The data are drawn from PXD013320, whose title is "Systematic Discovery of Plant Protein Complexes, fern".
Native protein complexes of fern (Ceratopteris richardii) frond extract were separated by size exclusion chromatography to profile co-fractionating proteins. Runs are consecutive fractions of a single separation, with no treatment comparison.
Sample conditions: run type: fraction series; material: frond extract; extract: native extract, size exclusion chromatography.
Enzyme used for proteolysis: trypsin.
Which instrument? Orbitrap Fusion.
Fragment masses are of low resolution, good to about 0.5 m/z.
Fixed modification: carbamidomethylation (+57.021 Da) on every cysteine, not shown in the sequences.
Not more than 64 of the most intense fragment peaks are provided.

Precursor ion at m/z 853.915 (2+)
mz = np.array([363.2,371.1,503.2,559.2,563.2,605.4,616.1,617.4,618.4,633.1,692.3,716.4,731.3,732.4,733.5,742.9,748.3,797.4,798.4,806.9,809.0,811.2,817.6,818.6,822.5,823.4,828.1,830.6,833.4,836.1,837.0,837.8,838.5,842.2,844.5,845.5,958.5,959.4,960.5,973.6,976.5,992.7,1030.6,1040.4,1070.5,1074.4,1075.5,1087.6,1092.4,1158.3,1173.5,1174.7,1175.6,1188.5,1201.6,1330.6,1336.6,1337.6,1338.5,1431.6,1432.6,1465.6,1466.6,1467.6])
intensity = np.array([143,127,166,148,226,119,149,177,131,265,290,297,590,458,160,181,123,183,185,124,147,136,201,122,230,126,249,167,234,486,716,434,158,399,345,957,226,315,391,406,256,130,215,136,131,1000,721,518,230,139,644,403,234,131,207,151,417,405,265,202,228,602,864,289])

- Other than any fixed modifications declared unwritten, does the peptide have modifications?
  None.

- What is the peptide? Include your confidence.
  IQEYVDDINNNIEK - near certain

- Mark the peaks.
  1074.4 (y9); 1075.5 (y9 M+1); 1173.5 (y10); 1465.6 (y12); 731.3 (y6); 1336.6 (y11); 1337.6 (y11 M+1); 1174.7 (y10 M+1); 844.5 (y7); 959.4 (y8); 976.5 (b8); 958.5 (b8-H2O); 1431.6 (b12); 797.4 (y13 2+); 617.4 (y5); 503.2 (y4); 371.1 (b3); 748.3 (b6)

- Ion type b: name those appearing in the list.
  b3, b6, b8 and b12.

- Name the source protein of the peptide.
  Peptidase M20 dimerisation domain-containing protein (KP509_16G002200, A0A8T2SZU3), residues 100 to 113.

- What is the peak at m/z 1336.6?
  Assignment for m/z 1336.6: y11, i.e. the last 11 residues (YVDDINNNIEK), charge 1+.

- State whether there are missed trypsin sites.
  No missed cleavages.